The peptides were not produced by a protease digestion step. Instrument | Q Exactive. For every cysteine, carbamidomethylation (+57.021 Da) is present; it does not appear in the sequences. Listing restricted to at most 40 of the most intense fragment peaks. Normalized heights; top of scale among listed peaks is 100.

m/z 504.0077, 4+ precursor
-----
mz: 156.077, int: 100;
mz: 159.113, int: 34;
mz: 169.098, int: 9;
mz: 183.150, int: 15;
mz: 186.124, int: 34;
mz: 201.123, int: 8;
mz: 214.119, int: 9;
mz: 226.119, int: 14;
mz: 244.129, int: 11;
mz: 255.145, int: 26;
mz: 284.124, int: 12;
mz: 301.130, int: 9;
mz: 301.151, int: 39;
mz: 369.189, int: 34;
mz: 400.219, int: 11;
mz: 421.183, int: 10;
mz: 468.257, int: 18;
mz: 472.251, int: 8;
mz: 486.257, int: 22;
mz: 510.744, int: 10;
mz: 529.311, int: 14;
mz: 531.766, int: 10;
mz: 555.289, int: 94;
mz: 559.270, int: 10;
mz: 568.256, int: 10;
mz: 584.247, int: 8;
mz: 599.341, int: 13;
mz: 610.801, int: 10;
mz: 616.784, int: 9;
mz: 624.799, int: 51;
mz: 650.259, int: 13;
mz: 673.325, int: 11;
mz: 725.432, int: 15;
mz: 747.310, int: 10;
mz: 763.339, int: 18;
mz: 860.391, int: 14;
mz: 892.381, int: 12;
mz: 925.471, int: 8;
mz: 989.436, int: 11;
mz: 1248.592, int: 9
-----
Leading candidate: LDKEIYYHGEPISVNVH
Confidence: 0.99
Alternative assignments: n/a
PTMs: none
Theoretical neutral mass: 2012.0003 Da
Mass error: +0.7 ppm
Bonds covered: 11 of 16
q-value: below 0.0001
Protein match: Beta-arrestin-1 (Arrb1, Q8BWG8)
Organism: Mus musculus
Precursor neutral mass: 2012.002 Da
Peak identities:
-----
mz: 156.077, int: 100 <y1>;
mz: 159.113, int: 34 <none>;
mz: 169.098, int: 9 <none>;
mz: 183.150, int: 15 <none>;
mz: 186.124, int: 34 <VN-CO internal>;
mz: 201.123, int: 8 <a2>;
mz: 214.119, int: 9 <VN internal>;
mz: 226.119, int: 14 <y4-NH3++>;
mz: 244.129, int: 11 <DK internal>;
mz: 255.145, int: 26 <y2>;
mz: 284.124, int: 12 <GEP internal>;
mz: 301.130, int: 9 <YH internal>;
mz: 301.151, int: 39 <SVN internal>;
mz: 369.189, int: 34 <y3>;
mz: 400.219, int: 11 <SVNV internal>;
mz: 421.183, int: 10 <HGEP internal>;
mz: 468.257, int: 18 <y4>;
mz: 472.251, int: 8 <none>;
mz: 486.257, int: 22 <b4>;
mz: 510.744, int: 10 <none>;
mz: 529.311, int: 14 <none>;
mz: 531.766, int: 10 <b8++>;
mz: 555.289, int: 94 <y5>;
mz: 559.270, int: 10 <none>;
mz: 568.256, int: 10 <none>;
mz: 584.247, int: 8 <none>;
mz: 599.341, int: 13 <b5>;
mz: 610.801, int: 10 <none>;
mz: 616.784, int: 9 <none>;
mz: 624.799, int: 51 <b10++>;
mz: 650.259, int: 13 <none>;
mz: 673.325, int: 11 <b11++>;
mz: 725.432, int: 15 <none>;
mz: 747.310, int: 10 <none>;
mz: 763.339, int: 18 <none>;
mz: 860.391, int: 14 <none>;
mz: 892.381, int: 12 <none>;
mz: 925.471, int: 8 <b7>;
mz: 989.436, int: 11 <none>;
mz: 1248.592, int: 9 <b10>
-----